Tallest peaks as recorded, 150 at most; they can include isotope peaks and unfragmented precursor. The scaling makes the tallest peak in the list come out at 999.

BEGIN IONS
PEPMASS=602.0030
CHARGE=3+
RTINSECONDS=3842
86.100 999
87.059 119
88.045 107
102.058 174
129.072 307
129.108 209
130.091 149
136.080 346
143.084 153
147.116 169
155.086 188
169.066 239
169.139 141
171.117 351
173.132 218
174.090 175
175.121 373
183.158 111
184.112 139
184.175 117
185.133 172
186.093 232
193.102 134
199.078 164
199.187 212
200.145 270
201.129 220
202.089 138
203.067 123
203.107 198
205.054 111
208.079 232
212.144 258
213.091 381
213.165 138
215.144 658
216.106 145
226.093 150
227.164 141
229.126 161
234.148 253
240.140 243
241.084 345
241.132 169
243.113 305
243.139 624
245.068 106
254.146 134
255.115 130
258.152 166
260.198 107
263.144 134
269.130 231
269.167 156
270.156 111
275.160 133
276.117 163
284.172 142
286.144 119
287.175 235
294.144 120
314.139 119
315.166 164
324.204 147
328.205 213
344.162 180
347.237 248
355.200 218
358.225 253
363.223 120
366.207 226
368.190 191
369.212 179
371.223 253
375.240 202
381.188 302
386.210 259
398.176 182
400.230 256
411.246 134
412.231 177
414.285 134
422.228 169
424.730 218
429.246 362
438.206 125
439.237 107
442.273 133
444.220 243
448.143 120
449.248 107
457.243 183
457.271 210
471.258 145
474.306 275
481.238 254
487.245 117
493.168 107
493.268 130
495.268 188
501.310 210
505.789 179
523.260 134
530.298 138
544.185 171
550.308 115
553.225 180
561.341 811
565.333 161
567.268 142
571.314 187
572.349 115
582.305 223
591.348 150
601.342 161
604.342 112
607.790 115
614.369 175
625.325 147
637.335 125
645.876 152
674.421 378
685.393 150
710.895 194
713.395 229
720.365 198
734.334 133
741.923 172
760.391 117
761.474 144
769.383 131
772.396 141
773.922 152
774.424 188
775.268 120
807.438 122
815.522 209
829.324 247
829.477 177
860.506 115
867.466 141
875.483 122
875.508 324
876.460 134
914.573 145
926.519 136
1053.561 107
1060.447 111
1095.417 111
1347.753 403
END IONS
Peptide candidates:
- GSLGAAGSLITRPEIM[+15.9949]SK | 90%
Mods: oxidation on M16
Chemical formula: C76H134N22O26S
Calculated mass: 1802.9560 Da
Precursor mass error: +17.2 ppm
Backbone bonds with an ion: 11 of 17
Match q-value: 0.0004
Precursor neutral mass: 1802.987 Da
Order not fixed by the main ion series: G1-L3, S8-T11, E14-I15
Interpreted peaks: 86.100 imm(L/I), 102.058 imm(E), 129.108 y1-H2O, 130.091 y1-NH3, 147.116 y1, 234.148 y2, 240.140 b3-H2O, 258.152 b3, 287.175 a4, 315.166 b4, 368.190 b5-H2O, 381.188 y3, 386.210 b5, 429.246 a6, 439.237 b6-H2O, 457.243 b6, 591.348 b13++, 637.335 y11-NH3++, 645.876 y11++, 720.365 y6, 741.923 y15-CH4SO++, 773.922 y15++, 774.424 y15++ M+1, 829.477 b17++, 876.460 y7, 1347.753 y12

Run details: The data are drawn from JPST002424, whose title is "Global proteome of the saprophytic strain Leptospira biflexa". Experimental condition: organism: Leptospira biflexa; strain: serovar Patoc strain Patoc 1 (Paris); fraction: gel section 9. Digest: trypsin. Measurements were performed with Q Exactive as the instrument.